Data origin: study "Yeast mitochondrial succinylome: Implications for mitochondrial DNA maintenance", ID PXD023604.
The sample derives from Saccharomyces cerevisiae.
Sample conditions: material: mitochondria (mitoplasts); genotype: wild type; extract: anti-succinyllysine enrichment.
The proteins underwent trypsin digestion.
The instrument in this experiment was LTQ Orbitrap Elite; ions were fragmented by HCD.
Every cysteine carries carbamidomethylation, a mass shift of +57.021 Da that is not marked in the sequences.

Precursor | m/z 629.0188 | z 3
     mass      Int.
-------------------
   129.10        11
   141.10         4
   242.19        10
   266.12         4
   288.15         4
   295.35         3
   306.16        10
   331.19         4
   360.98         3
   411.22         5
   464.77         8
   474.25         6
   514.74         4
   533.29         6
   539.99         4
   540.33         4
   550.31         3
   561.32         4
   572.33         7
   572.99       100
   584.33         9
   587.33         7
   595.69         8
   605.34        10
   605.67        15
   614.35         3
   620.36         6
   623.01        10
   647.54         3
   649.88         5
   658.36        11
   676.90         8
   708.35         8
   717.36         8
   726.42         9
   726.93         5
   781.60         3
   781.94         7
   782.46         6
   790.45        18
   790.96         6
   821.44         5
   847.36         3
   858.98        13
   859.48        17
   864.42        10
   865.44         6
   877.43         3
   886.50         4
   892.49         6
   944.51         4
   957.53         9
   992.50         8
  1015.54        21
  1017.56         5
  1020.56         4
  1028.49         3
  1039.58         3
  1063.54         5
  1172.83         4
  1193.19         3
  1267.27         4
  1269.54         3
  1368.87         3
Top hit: APHQVGKPIAK[Succinyl]AINQGR (0.99)
Modified residues: succinylation on K11
Formula: C82H137N27O24
Calculated mass: 1884.0330 Da
Precursor error: +0.8 ppm
Share of listed intensity explained: 54%
Bond coverage: 10 of 16
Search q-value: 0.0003
Protein's organism: Saccharomyces cerevisiae
Measured neutral mass: 1884.035 Da
Annotated peaks: 572.99 [y15+++]; 790.45 [y14++]; 859.48 [y15++ iso1]; 858.98 [y15++]; 658.36 [y6]; 306.16 [b3]; 623.01 [prec-H2O+++]; 605.34 [b11-H2O++]; 584.33 [y10++]; 726.42 [y13++]; 957.53 [y8]; 676.90 [y12++]; 464.77 [b9++]; 587.33 [y5]; 781.94 [y14-NH3++]; 474.25 [y4]; 533.29 [b5]; 649.88 [b12++]; 886.50 [y7]; 141.10 [a2]; 288.15 [b3-H2O]; 614.35 [b11++]